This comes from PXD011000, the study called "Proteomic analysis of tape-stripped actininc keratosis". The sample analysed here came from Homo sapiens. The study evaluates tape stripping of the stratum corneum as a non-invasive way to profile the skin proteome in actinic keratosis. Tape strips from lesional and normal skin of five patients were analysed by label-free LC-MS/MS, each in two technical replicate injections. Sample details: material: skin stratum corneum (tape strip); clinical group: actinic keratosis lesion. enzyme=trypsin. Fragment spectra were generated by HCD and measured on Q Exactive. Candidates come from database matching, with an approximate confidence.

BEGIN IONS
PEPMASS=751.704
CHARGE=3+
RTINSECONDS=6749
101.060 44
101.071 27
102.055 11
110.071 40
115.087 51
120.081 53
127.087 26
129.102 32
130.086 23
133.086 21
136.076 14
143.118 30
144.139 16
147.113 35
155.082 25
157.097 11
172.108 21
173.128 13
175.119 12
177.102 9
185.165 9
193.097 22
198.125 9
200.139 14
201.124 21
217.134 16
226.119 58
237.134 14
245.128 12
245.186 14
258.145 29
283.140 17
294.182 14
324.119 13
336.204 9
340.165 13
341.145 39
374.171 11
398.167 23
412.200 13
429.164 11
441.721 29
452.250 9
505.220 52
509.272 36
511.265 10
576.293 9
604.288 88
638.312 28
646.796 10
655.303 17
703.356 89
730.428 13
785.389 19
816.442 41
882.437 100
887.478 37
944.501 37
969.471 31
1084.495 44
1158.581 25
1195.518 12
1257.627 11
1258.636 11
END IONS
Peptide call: (cam)-YFHVVIAGPQDSPFEGGTFK - 50%; YFH(cam)VVIAGPQDSPFEGGTFK - 20%
Fragment ions under the best match:
* 101.071 = immonium Q
* 102.055 = immonium E
* 110.071 = immonium H
* 120.081 = immonium F
* 127.087 = int(GP-CO)
* 129.102 = y_1-H2O+
* 130.086 = y_1-NH3+
* 136.076 = immonium Y
* 147.113 = y_1+
* 155.082 = int(GP)
* 193.097 = a_1+
* 198.125 = int(PQ-CO)
* 217.134 = int(PF-CO)
* 226.119 = int(PQ)
* 237.134 = int(HV)
* 245.128 = int(PF)
* 283.140 = int(GPQ)
* 294.182 = y_2+
* 336.204 = int(HVV)
* 340.165 = a_2+
* 341.145 = int(PQD)
* 374.171 = int(PFE)
* 398.167 = int(GPQD)
* 441.721 = y_8++
* 452.250 = y_4+
* 505.220 = b_3+
* 509.272 = y_5+
* 576.293 = a_4+
* 604.288 = b_4+
* 638.312 = y_6+
* 646.796 = y_12-NH3++
* 655.303 = y_12++
* 703.356 = b_5+
* 785.389 = y_7+
* 816.442 = b_6+
* 882.437 = y_8+
* 887.478 = b_7+
* 944.501 = b_8+
* 969.471 = y_9+
* 1084.495 = y_10+
* 1195.518 = y_11-NH3+